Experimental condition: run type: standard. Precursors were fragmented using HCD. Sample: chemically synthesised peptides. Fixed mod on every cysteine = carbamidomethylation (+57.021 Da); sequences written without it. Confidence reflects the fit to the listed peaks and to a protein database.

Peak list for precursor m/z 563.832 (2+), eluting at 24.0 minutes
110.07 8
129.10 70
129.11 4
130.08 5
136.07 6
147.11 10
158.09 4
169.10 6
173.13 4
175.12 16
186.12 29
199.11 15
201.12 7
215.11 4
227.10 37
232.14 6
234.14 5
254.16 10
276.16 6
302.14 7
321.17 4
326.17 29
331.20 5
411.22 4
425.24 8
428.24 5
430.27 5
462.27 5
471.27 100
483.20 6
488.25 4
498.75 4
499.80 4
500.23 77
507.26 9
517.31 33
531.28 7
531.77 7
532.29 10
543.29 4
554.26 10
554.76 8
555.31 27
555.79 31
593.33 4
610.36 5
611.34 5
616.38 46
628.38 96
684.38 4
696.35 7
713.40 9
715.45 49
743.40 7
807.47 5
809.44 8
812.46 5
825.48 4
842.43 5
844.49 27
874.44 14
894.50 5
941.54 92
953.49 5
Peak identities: 175.12 y1 +R; 232.14 y2 +G; 331.20 y3 +V; 430.27 y4 +V; 517.31 y5 +S; 616.38 y6 +V; 715.45 y7 +V; 844.49 y8 +E; 941.54 y9 +P; 471.27 y9^2; 186.12 b2 +GK; 610.36 b6; 158.09 y1-17; 215.11 y2-17; 462.27 y9-18^2; 169.10 b2-17; 593.33 b6-17; 199.11 internal PE-28; 227.10 internal PE; 326.17 internal PEV; 425.24 internal PEVV; 611.34 internal PEVVSV; 129.11 imm. R
Possible sequences:
#1 GKPEVVSVVGR, confident
Elemental formula: C49H87N15O15
Monoisotopic mass: 1125.6506 Da
Matched intensity: 50%
Measured neutral mass: 1125.649 Da
Residues the ladder does not order: G1-K2